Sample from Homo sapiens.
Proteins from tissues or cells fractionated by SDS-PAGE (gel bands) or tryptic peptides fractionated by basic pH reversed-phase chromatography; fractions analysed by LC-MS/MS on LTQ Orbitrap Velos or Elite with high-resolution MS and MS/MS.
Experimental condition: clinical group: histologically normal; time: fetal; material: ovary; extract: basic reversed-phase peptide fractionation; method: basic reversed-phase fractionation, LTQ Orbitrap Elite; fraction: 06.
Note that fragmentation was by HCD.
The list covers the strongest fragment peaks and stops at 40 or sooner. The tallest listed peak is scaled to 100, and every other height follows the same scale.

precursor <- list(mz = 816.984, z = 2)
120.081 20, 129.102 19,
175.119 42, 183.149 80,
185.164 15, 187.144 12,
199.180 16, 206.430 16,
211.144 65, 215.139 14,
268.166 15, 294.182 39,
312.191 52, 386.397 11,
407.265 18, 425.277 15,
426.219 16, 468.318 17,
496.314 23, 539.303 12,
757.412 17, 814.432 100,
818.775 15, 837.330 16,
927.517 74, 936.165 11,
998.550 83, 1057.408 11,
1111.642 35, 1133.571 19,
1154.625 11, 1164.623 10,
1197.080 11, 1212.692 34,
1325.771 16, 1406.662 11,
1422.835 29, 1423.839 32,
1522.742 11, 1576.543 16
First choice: PLPLTLALGAFLNHR (99%)
Calculated monoisotopic mass: 1631.9511 Da
Backbone bonds with an ion: 11 of 14
Protein match: Mitochondrial import receptor subunit TOM40 homolog (TOMM40, O96008)
Labelled peaks:
814.432 y7
998.550 y9
183.149 a2
927.517 y8
211.144 b2
312.191 int(PLT)
175.119 y1
294.182 int(PLT-H2O)
1111.642 y10
1212.692 y11
1423.839 y13 isotope
1422.835 y13
496.314 int(PLTLA)
120.081 immonium F
757.412 y6
426.219 y3
1325.771 y12
425.277 int(LPLT)
215.139 int(LT)
539.303 y4
187.144 int(LT-CO)